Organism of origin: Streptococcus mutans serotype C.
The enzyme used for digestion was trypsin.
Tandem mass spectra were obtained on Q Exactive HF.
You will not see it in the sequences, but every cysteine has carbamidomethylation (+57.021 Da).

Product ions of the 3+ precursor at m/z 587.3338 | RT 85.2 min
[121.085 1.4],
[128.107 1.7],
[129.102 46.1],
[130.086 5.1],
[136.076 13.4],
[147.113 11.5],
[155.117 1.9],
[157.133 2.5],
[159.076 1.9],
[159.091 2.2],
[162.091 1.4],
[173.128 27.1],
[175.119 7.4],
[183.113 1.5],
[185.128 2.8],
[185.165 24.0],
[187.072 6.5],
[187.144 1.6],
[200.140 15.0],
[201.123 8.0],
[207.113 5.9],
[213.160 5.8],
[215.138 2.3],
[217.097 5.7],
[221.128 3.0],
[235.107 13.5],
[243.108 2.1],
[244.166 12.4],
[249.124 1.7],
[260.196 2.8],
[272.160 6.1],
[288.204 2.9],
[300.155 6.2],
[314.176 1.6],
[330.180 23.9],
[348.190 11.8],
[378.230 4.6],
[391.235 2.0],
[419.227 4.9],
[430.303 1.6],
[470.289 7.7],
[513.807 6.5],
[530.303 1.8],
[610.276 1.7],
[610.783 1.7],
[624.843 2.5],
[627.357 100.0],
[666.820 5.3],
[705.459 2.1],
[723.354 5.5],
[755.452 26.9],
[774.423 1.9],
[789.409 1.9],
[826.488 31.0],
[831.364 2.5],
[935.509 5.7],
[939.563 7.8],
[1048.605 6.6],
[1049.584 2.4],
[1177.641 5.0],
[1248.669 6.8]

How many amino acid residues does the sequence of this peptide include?
Length: 16 residues.

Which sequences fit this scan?
- LVGEIAEIDDKFAVIK	99%

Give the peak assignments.
129.102,y1-H2O
185.165,a2
147.113,y1
1248.669,y11
1048.605,y9
213.160,b2
935.509,y8
130.086,y1-NH3
1177.641,y10
260.196,y2
624.843,y11++
705.459,y6
774.423,y14++
430.303,y4

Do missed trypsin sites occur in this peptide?
1, C-terminal to K11.

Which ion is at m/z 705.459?
m/z 705.459 = y6; the last 6 residues (KFAVIK), charge 1+.

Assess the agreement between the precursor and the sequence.
Computed m/z 587.3329, giving +1.6 ppm error.